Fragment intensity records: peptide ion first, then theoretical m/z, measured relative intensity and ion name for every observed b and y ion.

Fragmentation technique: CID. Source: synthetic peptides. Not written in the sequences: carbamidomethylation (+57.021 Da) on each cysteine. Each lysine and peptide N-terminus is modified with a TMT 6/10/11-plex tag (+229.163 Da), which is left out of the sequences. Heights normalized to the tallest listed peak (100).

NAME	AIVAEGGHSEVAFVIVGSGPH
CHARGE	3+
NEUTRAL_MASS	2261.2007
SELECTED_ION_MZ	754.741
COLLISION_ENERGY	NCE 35
M/Z | relative abundance | ion
253.1295 | 3 | y2
301.2073 | 2 | b1
310.1510 | 6 | y3
397.1830 | 5 | y4
414.2914 | 3 | b2
454.2045 | 18 | y5
456.7505 | 1 | y9^2+
482.7743 | 13 | b8^2+
513.3598 | 5 | b3
526.2903 | 27 | b9^2+
541.8033 | 2 | y11^2+
553.2729 | 16 | y6
584.3969 | 4 | b4
590.8116 | 61 | b10^2+
606.3246 | 1 | y12^2+
640.3458 | 75 | b11^2+
666.3569 | 33 | y7
675.8644 | 100 | b12^2+
713.4395 | 19 | b5
718.3701 | 14 | y14^2+
746.8808 | 2 | y15^2+
765.4254 | 12 | y8
770.4610 | 5 | b6
775.3915 | 9 | y16^2+
798.9328 | 63 | b14^2+
827.4824 | 19 | b7
839.9128 | 1 | y17^2+
855.4749 | 32 | b15^2+
875.4314 | 2 | y18^2+
905.0090 | 12 | b16^2+
912.4938 | 30 | y9
924.9656 | 2 | y19^2+
933.5198 | 11 | b17^2+
964.5413 | 4 | b8
977.0358 | 4 | b18^2+
981.5076 | 2 | y20^2+
983.5309 | 36 | y10
1005.5465 | 5 | b19^2+
1051.5734 | 2 | b9
1054.0729 | 36 | b20^2+
1082.5994 | 17 | y11
1211.6418 | 7 | y12
1298.6740 | 9 | y13

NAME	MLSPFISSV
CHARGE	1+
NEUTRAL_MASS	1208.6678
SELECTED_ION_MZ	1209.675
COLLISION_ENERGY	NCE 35
M/Z | relative abundance | ion
361.2107 | 9 | b1
474.2948 | 27 | b2
561.3268 | 71 | b3
649.3555 | 11 | y6
658.3796 | 2 | b4
736.3876 | 3 | y7
805.4479 | 71 | b5
849.4716 | 2 | y8
918.5320 | 100 | b6
1005.5640 | 54 | b7
1092.5961 | 26 | b8

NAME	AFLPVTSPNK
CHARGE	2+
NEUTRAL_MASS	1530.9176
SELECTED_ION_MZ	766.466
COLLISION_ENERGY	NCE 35
M/Z | relative abundance | ion
301.2073 | 14 | b1
376.2757 | 5 | y1
448.2757 | 49 | b2
486.2898 | 1 | y7^2+
490.3187 | 2 | y2
561.3598 | 61 | b3
587.3714 | 28 | y3
658.4125 | 3 | b4
674.4034 | 16 | y4
775.4511 | 12 | y5
858.5287 | 8 | b6
874.5195 | 4 | y6
945.5607 | 8 | b7
971.5723 | 100 | y7
1084.6564 | 11 | y8
1156.6564 | 2 | b9
1231.7247 | 8 | y9

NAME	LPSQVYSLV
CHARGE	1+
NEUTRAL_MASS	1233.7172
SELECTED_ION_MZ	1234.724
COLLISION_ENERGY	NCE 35
M/Z | relative abundance | ion
343.2543 | 2 | b1
527.3391 | 5 | b3
655.3976 | 37 | b4
754.4661 | 61 | b5
892.4775 | 32 | y8
917.5294 | 65 | b6
1004.5614 | 78 | b7
1117.6455 | 100 | b8

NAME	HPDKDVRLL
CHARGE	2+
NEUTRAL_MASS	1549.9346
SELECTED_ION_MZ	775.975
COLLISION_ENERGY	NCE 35
M/Z | relative abundance | ion
367.2291 | 16 | b1
401.2871 | 2 | y3
486.8238 | 5 | y6^2+
500.3555 | 99 | y4
526.3005 | 3 | b5^2+
575.8347 | 1 | b6^2+
579.3088 | 28 | b3
592.8636 | 10 | y8^2+
615.3824 | 2 | y5
653.8853 | 18 | b7^2+
710.4272 | 11 | b8^2+
936.5667 | 2 | b4
972.6403 | 33 | y6
1051.5936 | 100 | b5
1087.6672 | 1 | y7
1150.6621 | 2 | b6
1184.7201 | 36 | y8